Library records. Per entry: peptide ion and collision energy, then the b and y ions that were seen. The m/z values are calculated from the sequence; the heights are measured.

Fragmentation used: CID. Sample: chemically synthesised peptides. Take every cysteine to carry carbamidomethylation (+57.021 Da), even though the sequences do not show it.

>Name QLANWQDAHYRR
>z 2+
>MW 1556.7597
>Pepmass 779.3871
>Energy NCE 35
242.1499 | 1 [b_2]
313.1870 | 3 [b_3]
331.2201 | 2 [y_2]
409.2068 | 2 [y_6++]
427.2299 | 2 [b_4]
473.2361 | 3 [y_7++]
494.2834 | 2 [y_3]
566.2758 | 4 [y_8++]
613.3093 | 5 [b_5]
614.2807 | 10 [b_10++]
623.2972 | 4 [y_9++]
631.3423 | 1 [y_4]
658.8158 | 8 [y_10++]
692.3312 | 14 [b_11++]
702.3794 | 100 [y_5]
715.3578 | 54 [y_11++]
741.3679 | 14 [b_6]
817.4064 | 3 [y_6]
856.3948 | 27 [b_7]
927.4319 | 1 [b_8]
945.4650 | 1 [y_7]
1064.4908 | 2 [b_9]
1131.5443 | 1 [y_8]
1227.5542 | 1 [b_10]
1316.6243 | 2 [y_10]
1383.6553 | 11 [b_11]
1429.7084 | 1 [y_11]

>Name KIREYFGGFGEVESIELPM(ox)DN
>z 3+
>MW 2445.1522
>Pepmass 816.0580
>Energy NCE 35
242.1863 | 1 [b_2]
248.0877 | 1 [y_2]
264.1686 | 1 [b_4++]
345.7003 | 1 [b_5++]
395.1231 | 1 [y_3]
398.2874 | 1 [b_3]
419.2345 | 1 [b_6++]
447.7452 | 1 [b_7++]
476.2560 | 1 [b_8++]
492.1759 | 23 [y_4]
527.3300 | 1 [b_4]
549.7902 | 2 [b_9++]
578.3009 | 1 [b_10++]
605.2599 | 6 [y_5]
642.8222 | 4 [b_11++]
690.3933 | 1 [b_5]
692.3564 | 6 [b_12++]
734.3026 | 3 [y_6]
756.8777 | 8 [b_13++]
800.3937 | 3 [b_14++]
837.4617 | 1 [b_6]
847.3866 | 2 [y_7]
856.9358 | 14 [b_15++]
894.4832 | 1 [b_7]
921.4570 | 24 [b_16++]
934.4186 | 2 [y_8]
951.5047 | 1 [b_8]
977.9991 | 100 [b_17++]
1026.5255 | 2 [b_18++]
1063.4612 | 2 [y_9]
1098.5731 | 1 [b_9]
1100.0432 | 16 [b_19++]
1155.5946 | 1 [b_10]
1157.5566 | 10 [b_20++]
1162.5297 | 1 [y_10]
1284.6372 | 1 [b_11]
1291.5723 | 1 [y_11]
1348.5936 | 1 [y_12]
1383.7056 | 1 [b_12]
1495.6621 | 1 [y_13]
1512.7482 | 1 [b_13]
1552.6836 | 1 [y_14]
1599.7802 | 1 [b_14]
1609.7051 | 1 [y_15]
1712.8643 | 1 [b_15]
1756.7734 | 1 [y_16]
1841.9069 | 1 [b_16]
1954.9908 | 1 [b_17]

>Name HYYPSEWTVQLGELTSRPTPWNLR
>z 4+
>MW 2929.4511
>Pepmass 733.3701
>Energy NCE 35
288.2030 | 6 [y_2]
301.1295 | 1 [b_2]
343.1927 | 2 [y_5++]
347.1980 | 1 [y_8+++]
376.2087 | 1 [y_9+++]
389.1638 | 1 [b_6++]
402.2459 | 1 [y_3]
409.8913 | 1 [y_10+++]
442.2429 | 6 [y_7++]
464.1928 | 9 [b_3]
482.2034 | 4 [b_7++]
490.6002 | 2 [y_12+++]
509.6073 | 5 [y_13+++]
520.2934 | 18 [y_8++]
532.7272 | 6 [b_8++]
547.3020 | 5 [y_14+++]
561.2456 | 3 [b_4]
563.8094 | 22 [y_9++]
582.2615 | 9 [b_9++]
588.3253 | 1 [y_4]
614.3333 | 25 [y_10++]
623.0110 | 18 [y_16+++]
646.2908 | 15 [b_10++]
648.2776 | 4 [b_5]
656.6935 | 5 [y_17+++]
683.3339 | 17 [b_17+++]
685.3780 | 12 [y_5]
702.8328 | 70 [b_11++]
715.6848 | 63 [b_18+++]
718.7200 | 14 [y_18+++]
749.3674 | 1 [b_19+++]
761.7342 | 2 [y_19+++]
763.9073 | 100 [y_13++]
777.3203 | 9 [b_6]
781.7183 | 1 [b_20+++]
786.4257 | 5 [y_6]
790.7449 | 2 [y_20+++]
820.4493 | 28 [y_14++]
843.7448 | 5 [b_21+++]
852.4069 | 11 [b_14++]
877.4503 | 5 [y_22+++]
881.7591 | 2 [b_22+++]
883.4785 | 31 [y_7]
884.4786 | 57 [y_15++]
902.9307 | 32 [b_15++]
919.4537 | 2 [b_23+++]
931.8047 | 1 [y_23+++]
934.0129 | 13 [y_16++]
946.4467 | 6 [b_16++]
963.3995 | 5 [b_7]
984.5367 | 9 [y_17++]
1039.5796 | 1 [y_8]
1064.4473 | 7 [b_8]
1077.5764 | 1 [y_18++]
1123.5475 | 3 [b_19++]
1126.6116 | 2 [y_9]
1142.0977 | 1 [y_19++]
1163.5156 | 6 [b_9]
1172.0739 | 1 [b_20++]
1227.6593 | 6 [y_10]
1234.1400 | 1 [y_21++]
1291.5742 | 2 [b_10]
1315.6718 | 1 [y_22++]
1322.1350 | 1 [b_22++]
1404.6583 | 1 [b_11]
1590.7223 | 1 [b_13]

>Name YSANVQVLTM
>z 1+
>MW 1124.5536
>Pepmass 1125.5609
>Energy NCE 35
322.1397 | 1 [b_3]
364.1901 | 1 [y_3]
436.1827 | 6 [b_4]
463.2585 | 1 [y_4]
535.2511 | 19 [b_5]
591.3171 | 26 [y_5]
663.3097 | 25 [b_6]
690.3855 | 7 [y_6]
762.3781 | 72 [b_7]
804.4284 | 5 [y_7]
875.4622 | 100 [b_8]
875.4655 | 100 [y_8]
962.4976 | 2 [y_9]
976.5098 | 88 [b_9]

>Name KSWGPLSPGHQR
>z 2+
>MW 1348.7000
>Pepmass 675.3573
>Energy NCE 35
216.1343 | 3 [b_2]
303.1775 | 8 [y_2]
335.1896 | 1 [b_6++]
341.1750 | 3 [y_6++]
402.2136 | 5 [b_3]
427.2320 | 1 [b_8++]
440.2365 | 7 [y_3]
446.2434 | 15 [y_8++]
459.2350 | 12 [b_4]
474.7541 | 21 [y_9++]
497.2579 | 7 [y_4]
524.2722 | 4 [b_10++]
556.2878 | 2 [b_5]
567.7938 | 39 [y_10++]
588.3015 | 8 [b_11++]
594.3107 | 100 [y_5]
611.3098 | 78 [y_11++]
669.3719 | 5 [b_6]
681.3427 | 25 [y_6]
756.4039 | 21 [b_7]
794.4268 | 8 [y_7]
853.4567 | 2 [b_8]
891.4796 | 61 [y_8]
910.4781 | 3 [b_9]
948.5010 | 70 [y_9]
1047.5370 | 8 [b_10]
1134.5803 | 22 [y_10]
1175.5956 | 13 [b_11]
1221.6123 | 20 [y_11]

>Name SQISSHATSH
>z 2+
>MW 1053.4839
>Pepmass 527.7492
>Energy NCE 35
156.0768 | 60 [y_1]
216.0979 | 31 [b_2]
243.1088 | 100 [y_2]
320.1459 | 2 [y_6++]
329.1819 | 10 [b_3]
344.1565 | 5 [y_3]
356.1747 | 32 [b_7++]
363.6619 | 5 [y_7++]
415.1936 | 9 [y_4]
416.2140 | 5 [b_4]
420.2039 | 19 [y_8++]
450.2145 | 5 [b_9++]
484.2332 | 20 [y_9++]
503.2460 | 8 [b_5]
552.2525 | 7 [y_5]
639.2845 | 14 [y_6]
640.3049 | 9 [b_6]
711.3420 | 6 [b_7]
726.3165 | 57 [y_7]
812.3897 | 10 [b_8]
839.4006 | 32 [y_8]
899.4218 | 28 [b_9]
967.4592 | 1 [y_9]

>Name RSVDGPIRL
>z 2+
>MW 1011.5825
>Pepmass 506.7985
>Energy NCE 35
229.6215 | 1 [b_4++]
244.1404 | 1 [b_2]
249.6736 | 1 [y_4++]
278.1843 | 1 [y_5++]
288.2030 | 1 [y_2]
306.6586 | 1 [b_6++]
343.2088 | 1 [b_3]
363.2007 | 1 [b_7++]
385.2320 | 1 [y_7++]
401.2871 | 1 [y_3]
428.7480 | 1 [y_8++]
441.2512 | 18 [b_8++]
458.2358 | 98 [b_4]
498.3398 | 15 [y_4]
515.2573 | 2 [b_5]
555.3613 | 100 [y_5]
612.3100 | 1 [b_6]
670.3882 | 1 [y_6]
725.3940 | 4 [b_7]
769.4567 | 1 [y_7]
856.4887 | 3 [y_8]
881.4952 | 1 [b_8]

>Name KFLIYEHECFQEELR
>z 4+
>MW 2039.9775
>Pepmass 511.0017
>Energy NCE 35
175.1190 | 8 [y_1]
195.1310 | 1 [b_3++]
209.1264 | 1 [y_3++]
251.6730 | 1 [b_4++]
273.6477 | 2 [y_4++]
276.1707 | 4 [b_2]
288.2030 | 18 [y_2]
311.1727 | 2 [b_7+++]
333.2047 | 2 [b_5++]
337.6770 | 3 [y_5++]
354.1869 | 1 [b_8+++]
389.2547 | 3 [b_3]
397.7260 | 2 [b_6++]
407.5305 | 2 [b_9+++]
411.2112 | 2 [y_6++]
416.5206 | 4 [y_9+++]
417.2456 | 35 [y_3]
456.5533 | 6 [b_10+++]
459.5348 | 8 [y_10+++]
466.2554 | 4 [b_7++]
499.2395 | 29 [b_11+++]
502.3388 | 50 [b_4]
513.8893 | 1 [y_11+++]
530.7767 | 7 [b_8++]
542.2537 | 1 [b_12+++]
546.2882 | 82 [y_4]
551.5840 | 4 [y_12+++]
585.2679 | 6 [b_13+++]
610.7921 | 100 [b_9++]
624.2773 | 2 [y_9++]
638.3015 | 10 [y_14+++]
665.4021 | 3 [b_5]
674.3468 | 9 [y_5]
684.3263 | 84 [b_10++]
688.7986 | 2 [y_10++]
748.3556 | 33 [b_11++]
770.3303 | 2 [y_11++]
794.4447 | 1 [b_6]
812.8768 | 8 [b_12++]
821.4152 | 1 [y_6]
826.8723 | 2 [y_12++]
883.4143 | 1 [y_13++]
931.5036 | 1 [b_7]
1060.5463 | 1 [b_8]
1110.4884 | 1 [y_8]

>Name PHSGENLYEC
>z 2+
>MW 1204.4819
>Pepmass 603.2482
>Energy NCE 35
179.0485 | 19 [y_1]
235.1190 | 3 [b_2]
254.6112 | 1 [b_5++]
308.0911 | 18 [y_2]
322.1510 | 1 [b_3]
368.1747 | 1 [b_7++]
379.1725 | 1 [b_4]
449.7063 | 3 [b_8++]
471.1544 | 36 [y_3]
508.2150 | 9 [b_5]
514.2276 | 16 [b_9++]
554.7219 | 2 [y_9++]
584.2385 | 8 [y_4]
622.2579 | 8 [b_6]
698.2814 | 6 [y_5]
735.3420 | 49 [b_7]
827.3240 | 1 [y_6]
884.3455 | 1 [y_7]
898.4053 | 83 [b_8]
971.3775 | 3 [y_8]
1027.4480 | 100 [b_9]
1108.4364 | 1 [y_9]

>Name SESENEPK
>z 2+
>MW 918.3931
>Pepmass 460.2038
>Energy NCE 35
147.1128 | 2 [y_1]
217.0819 | 33 [b_2]
244.1292 | 13 [y_4++]
244.1656 | 13 [y_2]
304.1139 | 3 [b_3]
352.1665 | 3 [y_6++]
373.2082 | 3 [y_3]
416.6878 | 2 [y_7++]
433.1565 | 16 [b_4]
487.2511 | 5 [y_4]
547.1995 | 2 [b_5]
616.2937 | 6 [y_5]
676.2421 | 6 [b_6]
703.3257 | 100 [y_6]
773.2948 | 4 [b_7]
832.3683 | 1 [y_7]